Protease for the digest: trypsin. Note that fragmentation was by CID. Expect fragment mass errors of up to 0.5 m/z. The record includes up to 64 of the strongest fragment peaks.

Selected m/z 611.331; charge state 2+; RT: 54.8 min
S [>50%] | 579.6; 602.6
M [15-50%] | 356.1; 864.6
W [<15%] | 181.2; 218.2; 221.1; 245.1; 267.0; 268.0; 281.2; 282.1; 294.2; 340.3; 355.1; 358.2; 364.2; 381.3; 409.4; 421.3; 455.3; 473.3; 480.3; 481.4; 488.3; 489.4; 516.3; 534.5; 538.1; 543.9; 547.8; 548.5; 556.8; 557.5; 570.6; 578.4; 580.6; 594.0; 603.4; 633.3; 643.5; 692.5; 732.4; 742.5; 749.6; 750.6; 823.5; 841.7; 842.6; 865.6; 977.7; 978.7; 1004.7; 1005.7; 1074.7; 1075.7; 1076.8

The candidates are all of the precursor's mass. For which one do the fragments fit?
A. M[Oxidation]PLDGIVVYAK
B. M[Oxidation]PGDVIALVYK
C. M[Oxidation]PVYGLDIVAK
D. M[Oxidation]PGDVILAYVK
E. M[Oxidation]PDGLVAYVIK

Answer: A
The b and y ion matches total 18 for A, 8 for B, 9 for C, 10 for D and 7 for E.

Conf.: 0.99
Interpreted peaks: y2 +AK = 218.2 | y3 +Y = 381.3 | y4 +V = 480.3 | y5 +V = 579.6 | y6 +I = 692.5 | y7 +G = 749.6 | y8 +D = 864.6 | y9 +L = 977.7 | y10 +P = 1074.7 | y10^2 = 538.1 | b2 +M[Oxidation]P = 245.1 | b3 +L = 358.2 | b4 +D = 473.3 | b6 +GI = 643.5 | b7 +V = 742.5 | b8 +V = 841.7 | p-H2O^2 = 602.6 | y4+i = 481.4 | y5+i = 580.6 | y7+i = 750.6 | b8+i = 842.6 | y8+i = 865.6 | y9+i = 978.7